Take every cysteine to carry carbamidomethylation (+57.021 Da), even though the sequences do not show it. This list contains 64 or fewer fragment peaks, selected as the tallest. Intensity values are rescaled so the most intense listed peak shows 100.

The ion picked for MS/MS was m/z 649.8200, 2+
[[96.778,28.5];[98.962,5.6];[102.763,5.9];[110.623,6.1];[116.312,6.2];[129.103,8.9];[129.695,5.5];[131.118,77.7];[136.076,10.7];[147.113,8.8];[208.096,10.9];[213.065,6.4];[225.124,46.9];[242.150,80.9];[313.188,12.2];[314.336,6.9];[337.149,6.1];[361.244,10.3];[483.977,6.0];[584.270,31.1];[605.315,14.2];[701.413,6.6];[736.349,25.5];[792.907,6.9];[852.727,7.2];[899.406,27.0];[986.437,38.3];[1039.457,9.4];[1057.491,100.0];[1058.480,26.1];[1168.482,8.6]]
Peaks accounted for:
- 147.113: y(1)
- 361.244: y(3)
- 605.315: y(5)
- 736.349: y(6)
- 899.406: y(7)
- 986.437: y(8)
- 1057.491: y(9)
- 242.150: b(2)
- 313.188: b(3)
- 1039.457: b(9)
- 129.103: y(1)-18
- 584.270: y(10)-18^2
- 225.124: b(2)-17
- 136.076: Y immonium
Likeliest peptide: LQASYMDETLK (prob. 0.99)
Elemental formula: C56H91N13O20S; Calculated monoisotopic mass: 1297.6224 Da; Mass error: +2.3 ppm; Intensity explained: 65%; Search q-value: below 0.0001; Protein: Acetyl-coenzyme A carboxylase carboxyl transferase subunit alpha (accA, O34847); Order not fixed by the main ion series: L1-Q2, D7-E8

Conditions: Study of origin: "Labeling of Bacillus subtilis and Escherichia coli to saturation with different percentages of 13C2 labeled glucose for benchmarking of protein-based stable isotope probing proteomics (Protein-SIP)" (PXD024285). Organisms in this study: Escherichia coli and Bacillus subtilis subsp. subtilis 6051-HGW. Sample details: strain: ATCC 6051; material: cells; medium: Bacillus minimal medium with glucose; treatment: glucose-2-13C labeling; dose: 0% 13C2 glucose (natural abundance). Protease used: trypsin. Measured on Q Exactive Plus (HCD).